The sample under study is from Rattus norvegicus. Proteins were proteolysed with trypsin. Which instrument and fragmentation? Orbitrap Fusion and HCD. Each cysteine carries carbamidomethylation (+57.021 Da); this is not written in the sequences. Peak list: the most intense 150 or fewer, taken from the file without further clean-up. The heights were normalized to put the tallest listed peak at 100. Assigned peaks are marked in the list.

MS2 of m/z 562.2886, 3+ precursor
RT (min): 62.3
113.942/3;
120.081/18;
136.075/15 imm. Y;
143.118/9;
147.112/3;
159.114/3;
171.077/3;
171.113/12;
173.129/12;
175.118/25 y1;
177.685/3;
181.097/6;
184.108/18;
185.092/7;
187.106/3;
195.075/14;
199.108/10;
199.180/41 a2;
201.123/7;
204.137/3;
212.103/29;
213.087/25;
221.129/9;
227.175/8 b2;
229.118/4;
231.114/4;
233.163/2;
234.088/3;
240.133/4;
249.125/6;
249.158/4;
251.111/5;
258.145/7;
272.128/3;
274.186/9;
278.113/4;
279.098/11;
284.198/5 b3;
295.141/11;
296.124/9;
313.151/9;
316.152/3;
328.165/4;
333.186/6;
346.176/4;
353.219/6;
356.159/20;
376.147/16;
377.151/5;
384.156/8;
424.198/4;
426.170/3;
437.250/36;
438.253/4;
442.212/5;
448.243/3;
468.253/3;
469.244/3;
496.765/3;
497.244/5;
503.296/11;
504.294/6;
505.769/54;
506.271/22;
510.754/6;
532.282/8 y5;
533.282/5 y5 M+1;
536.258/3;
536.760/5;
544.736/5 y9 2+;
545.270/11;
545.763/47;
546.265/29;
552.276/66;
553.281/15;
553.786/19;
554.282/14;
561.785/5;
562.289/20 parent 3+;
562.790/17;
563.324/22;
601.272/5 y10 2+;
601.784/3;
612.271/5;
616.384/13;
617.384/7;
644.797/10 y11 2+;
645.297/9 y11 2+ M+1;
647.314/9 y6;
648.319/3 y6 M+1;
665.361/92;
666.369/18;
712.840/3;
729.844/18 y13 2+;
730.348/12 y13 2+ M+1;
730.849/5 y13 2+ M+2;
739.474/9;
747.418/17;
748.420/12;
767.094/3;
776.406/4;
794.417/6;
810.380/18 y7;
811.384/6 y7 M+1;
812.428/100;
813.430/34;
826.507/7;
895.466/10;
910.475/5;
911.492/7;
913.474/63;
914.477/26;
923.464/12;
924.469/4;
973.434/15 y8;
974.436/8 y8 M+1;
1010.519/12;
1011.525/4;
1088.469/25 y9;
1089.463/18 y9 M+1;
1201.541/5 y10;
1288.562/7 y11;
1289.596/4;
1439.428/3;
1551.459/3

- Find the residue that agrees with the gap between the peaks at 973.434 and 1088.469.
  The two peaks differ by 115.035; this matches aspartate (D), residue mass 115.027.

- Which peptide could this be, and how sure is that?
  LIGLSIDYYDGGKDR
Confidence in the match: 0.99

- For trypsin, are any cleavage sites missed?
  1 left uncut: after K13.

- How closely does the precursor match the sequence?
  We calculate m/z 562.2895, so the error is -1.7 ppm.

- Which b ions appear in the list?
  b2 and b3.